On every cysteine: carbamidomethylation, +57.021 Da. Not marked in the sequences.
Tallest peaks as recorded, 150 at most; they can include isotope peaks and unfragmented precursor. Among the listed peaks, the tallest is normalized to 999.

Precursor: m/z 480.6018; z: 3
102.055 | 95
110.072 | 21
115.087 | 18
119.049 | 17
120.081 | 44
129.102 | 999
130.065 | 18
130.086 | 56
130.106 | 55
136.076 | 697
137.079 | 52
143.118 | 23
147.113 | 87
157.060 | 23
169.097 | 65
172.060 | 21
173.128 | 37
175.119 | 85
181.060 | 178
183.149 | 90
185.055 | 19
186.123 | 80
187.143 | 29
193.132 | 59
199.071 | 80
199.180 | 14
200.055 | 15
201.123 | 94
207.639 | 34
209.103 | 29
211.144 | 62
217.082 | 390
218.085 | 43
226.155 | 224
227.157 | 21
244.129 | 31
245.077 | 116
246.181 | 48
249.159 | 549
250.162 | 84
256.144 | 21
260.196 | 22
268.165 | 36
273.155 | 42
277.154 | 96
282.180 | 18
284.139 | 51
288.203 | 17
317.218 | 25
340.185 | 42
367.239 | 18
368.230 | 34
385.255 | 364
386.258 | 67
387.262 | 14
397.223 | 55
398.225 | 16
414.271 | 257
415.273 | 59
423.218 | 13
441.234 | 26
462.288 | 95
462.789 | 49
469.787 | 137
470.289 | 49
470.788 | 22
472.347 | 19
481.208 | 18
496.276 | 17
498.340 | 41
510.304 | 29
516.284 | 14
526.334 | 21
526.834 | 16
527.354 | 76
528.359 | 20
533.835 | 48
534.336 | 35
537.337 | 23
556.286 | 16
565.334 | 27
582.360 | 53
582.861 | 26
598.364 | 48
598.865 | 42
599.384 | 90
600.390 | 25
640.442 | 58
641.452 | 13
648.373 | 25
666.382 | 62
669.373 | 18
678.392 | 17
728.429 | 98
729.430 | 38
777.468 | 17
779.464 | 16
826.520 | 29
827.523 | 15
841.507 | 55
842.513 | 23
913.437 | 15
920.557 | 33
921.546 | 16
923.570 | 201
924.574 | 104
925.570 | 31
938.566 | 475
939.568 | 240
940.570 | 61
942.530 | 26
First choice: DESGKPWILPAVK, 99%
Modifications: none
Elemental formula: C67H106N16O19
Calculated monoisotopic mass: 1438.7820 Da
Precursor mass error: +1.1 ppm
Matched intensity: 38%
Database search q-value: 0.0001
From protein: Aspartate aminotransferase (GL50803_0091056, A8B1V5)
Residues: 40-52
Matched peaks:
m/z 129.102: y1-H2O
m/z 217.082: a2
m/z 414.271: y4
m/z 923.570: y8
m/z 245.077: b2
m/z 924.574: y8 isotope
m/z 102.055: immonium E
m/z 462.288: y8++
m/z 147.113: y1
m/z 527.354: y5
m/z 415.273: y4 isotope
m/z 640.442: y6
m/z 130.086: y1-NH3
m/z 130.106: y1-H2O isotope
m/z 397.223: int. PWI
m/z 462.789: y8++ isotope
m/z 246.181: y2
m/z 598.364: y11++
m/z 218.085: a2 isotope
m/z 273.155: int. SGK
m/z 598.865: y11++ isotope
m/z 268.165: int. PAV
m/z 207.639: y4++
m/z 925.570: y8 2nd isotope
m/z 826.520: y7
m/z 510.304: int. PWIL
m/z 317.218: y3
m/z 526.334: y9++
m/z 528.359: y5 isotope
m/z 282.180: int. LPA
m/z 678.392: int. PWILPA
m/z 398.225: int. PWI isotope
m/z 526.834: y9++ isotope
m/z 827.523: y7 isotope
m/z 913.437: b8
Probable co-eluting peptide: YLPKPLETIPIR, charge 3, m/z 480.63; its peaks: y1 175.119, b2 277.154, y2 288.203, y3 385.255, y4 498.340, y5 599.384, y6 728.429, y8 938.566, b8 942.530

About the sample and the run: Sampled organism(s): Giardia lamblia ATCC 50803. Sample details: material: trophozoite cells; medium: TYI-S-33; strain: WB-C6; genotype: parental, metronidazole sensitive. Protease used: trypsin. The measurements used Q Exactive Plus as the mass spectrometer and HCD for fragmentation.